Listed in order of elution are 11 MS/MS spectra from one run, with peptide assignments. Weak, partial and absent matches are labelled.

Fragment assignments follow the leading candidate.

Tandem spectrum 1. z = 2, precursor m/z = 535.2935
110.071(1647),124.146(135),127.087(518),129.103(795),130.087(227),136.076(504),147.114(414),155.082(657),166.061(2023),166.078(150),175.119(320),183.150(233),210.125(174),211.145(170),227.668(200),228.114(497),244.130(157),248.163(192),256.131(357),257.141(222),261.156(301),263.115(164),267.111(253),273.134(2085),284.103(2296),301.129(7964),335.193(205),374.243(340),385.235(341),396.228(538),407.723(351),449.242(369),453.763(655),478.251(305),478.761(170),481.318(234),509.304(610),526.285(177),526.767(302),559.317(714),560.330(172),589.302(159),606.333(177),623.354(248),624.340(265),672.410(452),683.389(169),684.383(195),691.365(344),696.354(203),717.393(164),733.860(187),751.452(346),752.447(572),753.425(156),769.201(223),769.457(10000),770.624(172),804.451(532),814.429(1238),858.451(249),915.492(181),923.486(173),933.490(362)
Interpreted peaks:
ion	m/z
y1 +K	147.114
y2 +N	261.156
y3 +L	374.243
y5 +GQ	559.317
y6 +L	672.410
y7 +P	769.457
y7++	385.235
y8++ +H	453.763
b2 +YH	301.129
b6	696.354
b8 +LN	923.486
y1-H2O	129.103
y1-NH3	130.087
y2-NH3	244.130
y7-NH3	752.447
a2	273.134
parent-H2O++	526.285
int. PL-CO	183.150
int. PL	211.145
int. PLGQ	396.228
int. PLGQLN	623.354
imm. H	110.071
imm. Y	136.076
Likeliest peptide: YHPLGQLNK
Estimated probability: 0.99

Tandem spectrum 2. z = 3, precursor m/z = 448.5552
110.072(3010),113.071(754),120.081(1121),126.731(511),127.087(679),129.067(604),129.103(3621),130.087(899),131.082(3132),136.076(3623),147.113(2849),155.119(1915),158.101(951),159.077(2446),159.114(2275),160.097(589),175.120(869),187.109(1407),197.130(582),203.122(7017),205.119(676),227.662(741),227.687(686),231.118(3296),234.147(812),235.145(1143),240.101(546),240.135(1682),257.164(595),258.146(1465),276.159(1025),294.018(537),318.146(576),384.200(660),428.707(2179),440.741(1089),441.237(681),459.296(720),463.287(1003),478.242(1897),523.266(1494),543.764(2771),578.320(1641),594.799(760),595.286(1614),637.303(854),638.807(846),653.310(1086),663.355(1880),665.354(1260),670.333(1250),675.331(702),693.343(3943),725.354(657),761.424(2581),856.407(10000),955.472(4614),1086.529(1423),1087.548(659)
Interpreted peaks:
ion	m/z
y1 +K	147.113
y4 +TSK	463.287
y5 +D	578.320
y6 +D	693.343
y7 +Y	856.407
y7++	428.707
y8 +V	955.472
y8++	478.242
y9 +M	1086.529
y9++	543.764
b2 +AS	159.077
b3 +V	258.146
y1-H2O	129.103
y1-NH3	130.087
y6-H2O	675.331
b3-H2O	240.135
a2	131.082
int. SV-CO	159.114
int. SV	187.109
int. VM-CO	203.122
int. VM	231.118
imm. Y	136.076
Likeliest peptide: ASVMVYDDTSKK
Estimated probability: 0.99

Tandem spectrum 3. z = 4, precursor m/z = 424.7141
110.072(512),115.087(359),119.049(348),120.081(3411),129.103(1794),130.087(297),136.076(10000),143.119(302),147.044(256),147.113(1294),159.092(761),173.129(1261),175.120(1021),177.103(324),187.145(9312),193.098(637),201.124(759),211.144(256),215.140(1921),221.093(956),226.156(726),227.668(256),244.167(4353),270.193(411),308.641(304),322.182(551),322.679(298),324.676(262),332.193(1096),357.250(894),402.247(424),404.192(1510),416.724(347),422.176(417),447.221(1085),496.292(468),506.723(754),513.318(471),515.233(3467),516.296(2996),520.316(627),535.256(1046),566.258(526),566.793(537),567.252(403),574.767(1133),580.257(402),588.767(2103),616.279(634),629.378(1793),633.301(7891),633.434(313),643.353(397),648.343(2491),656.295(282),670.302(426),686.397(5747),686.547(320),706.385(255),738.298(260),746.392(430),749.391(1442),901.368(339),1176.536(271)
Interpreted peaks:
ion	m/z
y1 +K	147.113
y2 +P	244.167
y3 +I	357.250
y4 +Y	520.316
b8++	515.233
b9 +F	1176.536
b9++	588.767
b10++ +Y	670.302
y1-H2O	129.103
y1-NH3	130.087
y2-H2O	226.156
b8-NH3++	506.723
b9-NH3++	580.257
imm. H	110.072
imm. F	120.081
imm. Y	136.076
Likeliest peptide: KYFHHNSDFYIPK
Estimated probability: 0.90

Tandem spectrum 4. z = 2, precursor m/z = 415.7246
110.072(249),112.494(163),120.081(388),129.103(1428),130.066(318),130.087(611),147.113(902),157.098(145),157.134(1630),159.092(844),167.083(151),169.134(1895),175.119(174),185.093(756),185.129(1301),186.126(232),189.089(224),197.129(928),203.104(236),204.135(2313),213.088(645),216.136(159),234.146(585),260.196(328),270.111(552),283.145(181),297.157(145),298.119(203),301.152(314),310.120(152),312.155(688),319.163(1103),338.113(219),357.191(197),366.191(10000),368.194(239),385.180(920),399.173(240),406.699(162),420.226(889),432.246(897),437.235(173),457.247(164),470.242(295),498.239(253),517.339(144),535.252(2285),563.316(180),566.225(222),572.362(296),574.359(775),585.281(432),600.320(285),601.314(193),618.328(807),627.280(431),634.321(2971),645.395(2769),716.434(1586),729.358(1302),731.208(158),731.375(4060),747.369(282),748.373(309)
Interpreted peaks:
ion	m/z
y1 +K	147.113
y2 +S	234.146
y3 +W	420.226
y4 +D	535.252
y5 +V	634.321
y6 +P	731.375
y6++	366.191
b2 +VP	197.129
y1-H2O	129.103
y1-NH3	130.087
y2-H2O	216.136
a2	169.134
int. PVD	312.155
int. PVDW	498.239
imm. W	159.092
Likeliest peptide: VPVDWSK
Estimated probability: 0.99

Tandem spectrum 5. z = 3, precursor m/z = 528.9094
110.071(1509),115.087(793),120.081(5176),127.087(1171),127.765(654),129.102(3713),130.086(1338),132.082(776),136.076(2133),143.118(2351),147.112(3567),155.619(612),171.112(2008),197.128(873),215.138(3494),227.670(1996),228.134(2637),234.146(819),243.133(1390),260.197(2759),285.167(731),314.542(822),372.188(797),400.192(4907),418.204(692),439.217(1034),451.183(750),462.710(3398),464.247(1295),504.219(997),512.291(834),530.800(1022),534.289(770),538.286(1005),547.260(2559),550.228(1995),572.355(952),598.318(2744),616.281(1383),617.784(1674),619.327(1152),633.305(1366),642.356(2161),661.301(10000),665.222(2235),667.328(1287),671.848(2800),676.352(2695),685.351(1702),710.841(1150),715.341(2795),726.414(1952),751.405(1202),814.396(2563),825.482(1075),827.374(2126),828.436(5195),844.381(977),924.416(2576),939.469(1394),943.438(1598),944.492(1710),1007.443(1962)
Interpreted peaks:
ion	m/z
y1 +K	147.112
y2 +L	260.197
y4 +YD	538.286
y5 +E	667.328
y7 +PC(cam)	924.416
y7++	462.710
b2 +RQ	285.167
b3 +D	400.192
b4 +F	547.260
b5 +N	661.301
y1-H2O	129.102
y1-NH3	130.086
b7-NH3++	451.183
a5	633.305
int. PC(cam)EYD	665.222
imm. F	120.081
imm. Y	136.076
Likeliest peptide: RQDFNPC(cam)EYDLK
Estimated probability: 0.99

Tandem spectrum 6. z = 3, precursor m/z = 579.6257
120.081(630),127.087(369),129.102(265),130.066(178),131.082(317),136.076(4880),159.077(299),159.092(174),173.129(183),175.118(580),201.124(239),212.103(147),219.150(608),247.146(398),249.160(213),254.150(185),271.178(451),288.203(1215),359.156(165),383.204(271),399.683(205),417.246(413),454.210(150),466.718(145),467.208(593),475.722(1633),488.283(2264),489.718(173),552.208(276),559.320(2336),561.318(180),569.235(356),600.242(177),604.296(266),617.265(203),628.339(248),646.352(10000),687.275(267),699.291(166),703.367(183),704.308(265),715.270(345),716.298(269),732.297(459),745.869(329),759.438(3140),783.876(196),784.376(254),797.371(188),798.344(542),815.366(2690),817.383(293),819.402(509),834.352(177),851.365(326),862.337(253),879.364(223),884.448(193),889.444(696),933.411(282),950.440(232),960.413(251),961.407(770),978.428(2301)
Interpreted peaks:
ion	m/z
y1 +R	175.118
y2 +I	288.203
y5 +DSR	646.352
y6 +I	759.438
b9	978.428
b9++	489.718
y2-NH3	271.178
b9-H2O	960.413
b9-NH3	961.407
int. TG-CO	131.082
int. TG	159.077
Likeliest peptide: KMTGSNTEEIDSRIR
Estimated probability: 0.50

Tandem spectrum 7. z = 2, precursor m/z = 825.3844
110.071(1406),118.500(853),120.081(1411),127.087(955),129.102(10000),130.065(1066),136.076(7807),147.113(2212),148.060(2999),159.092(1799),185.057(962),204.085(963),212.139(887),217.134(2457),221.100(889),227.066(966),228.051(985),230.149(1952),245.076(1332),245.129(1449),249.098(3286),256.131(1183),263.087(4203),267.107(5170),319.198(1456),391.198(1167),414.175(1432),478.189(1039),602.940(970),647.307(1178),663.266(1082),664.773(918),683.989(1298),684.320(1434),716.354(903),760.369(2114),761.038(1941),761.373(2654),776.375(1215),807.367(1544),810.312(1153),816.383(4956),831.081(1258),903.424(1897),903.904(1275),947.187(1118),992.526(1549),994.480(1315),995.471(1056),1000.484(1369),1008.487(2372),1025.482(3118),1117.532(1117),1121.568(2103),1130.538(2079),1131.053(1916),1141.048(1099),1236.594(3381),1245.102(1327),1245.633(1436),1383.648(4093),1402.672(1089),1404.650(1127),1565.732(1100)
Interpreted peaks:
ion	m/z
y1 +K	147.113
y3 +TA	319.198
y8	992.526
y9 +E	1121.568
y10 +D	1236.594
y11 +F	1383.648
b2 +EH	267.107
b3 +F	414.175
y1-H2O	129.102
b2-H2O	249.098
parent-H2O++	816.383
imm. H	110.071
imm. F	120.081
imm. W	159.092
Likeliest peptide: EHFDELC(cam)WTLTAK
Estimated probability: 0.99

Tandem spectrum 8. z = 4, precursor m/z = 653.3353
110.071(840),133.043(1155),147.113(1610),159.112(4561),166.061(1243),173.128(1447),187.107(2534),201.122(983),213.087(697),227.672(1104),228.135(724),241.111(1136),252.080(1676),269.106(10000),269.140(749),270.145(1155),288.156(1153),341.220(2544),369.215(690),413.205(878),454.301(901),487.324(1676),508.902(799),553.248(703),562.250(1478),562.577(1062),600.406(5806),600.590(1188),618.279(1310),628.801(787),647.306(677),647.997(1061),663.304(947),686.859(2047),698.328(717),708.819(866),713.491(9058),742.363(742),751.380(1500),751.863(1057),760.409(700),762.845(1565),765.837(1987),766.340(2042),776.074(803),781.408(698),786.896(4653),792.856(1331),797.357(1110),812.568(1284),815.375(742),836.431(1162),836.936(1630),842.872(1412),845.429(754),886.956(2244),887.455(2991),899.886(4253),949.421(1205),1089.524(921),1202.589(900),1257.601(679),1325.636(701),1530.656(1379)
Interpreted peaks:
ion	m/z
y1 +K	147.113
y4 +NLL	487.324
y5 +I	600.406
y6 +L	713.491
y7 +V	812.568
y20+++	781.408
b2 +MH	269.106
b12++	698.328
b13++ +E	762.845
b13+++	508.902
b14++ +C(cam)	842.872
b14+++	562.250
b15++ +N	899.886
b16++ +V	949.421
b6-H2O	663.304
a2	241.111
int. LS-CO	173.128
int. LS	201.122
int. PD	213.087
int. IN	228.135
int. LIN	341.220
int. PDLS	413.205
int. LINL	454.301
imm. H	110.071
imm. C(cam)	133.043
Likeliest peptide: MHPDLSPHLHTEEC(cam)NVLINLLK
Estimated probability: 0.90

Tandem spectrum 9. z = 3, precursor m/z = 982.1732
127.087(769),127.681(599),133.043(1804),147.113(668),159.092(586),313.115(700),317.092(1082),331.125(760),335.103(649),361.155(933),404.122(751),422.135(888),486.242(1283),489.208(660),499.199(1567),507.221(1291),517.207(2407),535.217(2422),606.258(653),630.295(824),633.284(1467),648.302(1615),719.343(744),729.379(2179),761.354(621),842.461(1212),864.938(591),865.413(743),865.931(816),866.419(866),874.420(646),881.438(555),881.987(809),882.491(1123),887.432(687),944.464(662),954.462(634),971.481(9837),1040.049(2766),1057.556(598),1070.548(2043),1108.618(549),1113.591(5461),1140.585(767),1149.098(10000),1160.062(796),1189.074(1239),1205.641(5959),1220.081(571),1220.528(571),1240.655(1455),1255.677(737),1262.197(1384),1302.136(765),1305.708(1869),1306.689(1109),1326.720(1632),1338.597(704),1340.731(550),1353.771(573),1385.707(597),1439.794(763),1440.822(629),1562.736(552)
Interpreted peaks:
ion	m/z
y1 +K	147.113
y6	633.284
y7 +Q	761.354
y8 +L	874.420
y9 +P	971.481
y9++	486.242
y10 +V	1070.548
y12 +GI	1240.655
y17++	881.987
y20++ +NSD	1040.049
y21++ +F	1113.591
y22++ +A	1149.098
y23++ +I	1205.641
y24++ +L	1262.197
y25++ +S	1305.708
y26++ +C(cam)	1385.707
b3 +SSC(cam)	335.103
b4 +S	422.135
b5 +L	535.217
b6 +I	648.302
b7 +A	719.343
b8 +F	866.419
b12	1338.597
b17++	881.438
y9-NH3	954.462
y22-NH3++	1140.585
b3-H2O	317.092
b4-H2O	404.122
b5-H2O	517.207
b6-H2O	630.295
a5	507.221
int. C(cam)SL	361.155
imm. C(cam)	133.043
y17++ iso1	882.491
Likeliest peptide: SSC(cam)SLIAFNSDRPGVLGIVPLQGQGEDK
Estimated probability: 0.99

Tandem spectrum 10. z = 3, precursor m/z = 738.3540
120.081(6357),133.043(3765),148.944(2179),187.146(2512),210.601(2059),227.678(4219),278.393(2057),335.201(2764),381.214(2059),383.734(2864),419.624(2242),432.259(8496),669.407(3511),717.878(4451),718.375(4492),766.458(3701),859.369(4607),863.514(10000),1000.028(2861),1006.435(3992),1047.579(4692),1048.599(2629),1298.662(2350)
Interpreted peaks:
ion	m/z
y6	669.407
y6++	335.201
y7 +P	766.458
y7++	383.734
y8 +P	863.514
y8++	432.259
y10 +PS	1047.579
b7	859.369
b8 +F	1006.435
imm. F	120.081
imm. C(cam)	133.043
Likeliest peptide: MPVC(cam)EEIFC(cam)PSPPPILNGR
Estimated probability: 0.90

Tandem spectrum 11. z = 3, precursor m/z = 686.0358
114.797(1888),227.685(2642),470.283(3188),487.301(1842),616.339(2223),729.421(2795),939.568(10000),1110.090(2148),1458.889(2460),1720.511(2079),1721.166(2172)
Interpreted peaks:
ion	m/z
y4	487.301
y5 +E	616.339
y6 +L	729.421
y8 +PL	939.568
y8++	470.283
Likeliest peptide: VLTC(cam)VEGMNLPLLEQAIR
Estimated probability: 0.60

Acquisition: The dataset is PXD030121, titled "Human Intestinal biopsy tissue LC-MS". This one is from Homo sapiens. Experimental condition: material: colon biopsy tissue; clinical group: severe ulcerative colitis; treatment: none (no infliximab history). The proteins were cleaved with trypsin. Instrument: Orbitrap Exploris 480; fragmentation: HCD.